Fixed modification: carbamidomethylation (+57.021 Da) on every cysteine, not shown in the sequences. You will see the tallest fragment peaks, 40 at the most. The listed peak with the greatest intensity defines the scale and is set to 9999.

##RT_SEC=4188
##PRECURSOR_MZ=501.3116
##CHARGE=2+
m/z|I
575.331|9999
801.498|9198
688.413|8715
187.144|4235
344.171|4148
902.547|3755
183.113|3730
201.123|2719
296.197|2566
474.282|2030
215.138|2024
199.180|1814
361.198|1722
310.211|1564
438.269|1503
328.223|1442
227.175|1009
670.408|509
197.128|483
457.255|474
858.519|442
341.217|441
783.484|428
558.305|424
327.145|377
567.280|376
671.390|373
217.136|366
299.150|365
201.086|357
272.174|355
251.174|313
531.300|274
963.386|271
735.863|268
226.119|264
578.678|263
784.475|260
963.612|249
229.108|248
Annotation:
m/z 361.20: y2 +WR
m/z 474.28: y3 +L
m/z 575.33: y4 +T
m/z 688.41: y5 +L
m/z 801.50: y6 +L
m/z 902.55: y7 +T
m/z 201.12: b2 +VT
m/z 344.17: y2-NH3
m/z 457.26: y3-NH3
m/z 558.31: y4-NH3
m/z 670.41: y5-H2O
m/z 671.39: y5-NH3
m/z 783.48: y6-H2O
m/z 784.48: y6-NH3
m/z 183.11: b2-H2O
m/z 296.20: b3-H2O
m/z 187.14: int. TL-CO
m/z 197.13: int. TL-H2O
m/z 199.18: int. LL-CO
m/z 215.14: int. TL
m/z 227.18: int. LL
m/z 310.21: int. TLL-H2O
m/z 328.22: int. TLL
Match: VTLLTLWR (99%)
Modifications: none | Intensity explained: 90% | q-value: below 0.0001 | Protein: Uncharacterized protein (LMXM_34_2400, E9B6C0) | Organism: Leishmania mexicana | Order not fixed by the main ion series: W7-R8

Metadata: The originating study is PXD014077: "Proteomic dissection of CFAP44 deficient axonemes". Organism of origin: Leishmania mexicana MHOM/GT/2001/U1103. Sample conditions: strain: MHOM/GT/2001/U1103 Cas9 T7; material: flagellar skeletons (axonemes) of promastigotes; genotype: parental (Cas9 T7); extract: detergent- and salt-insoluble flagellar skeleton fraction. Cleaved with trypsin. MS instrument: Q Exactive | fragmentation: HCD.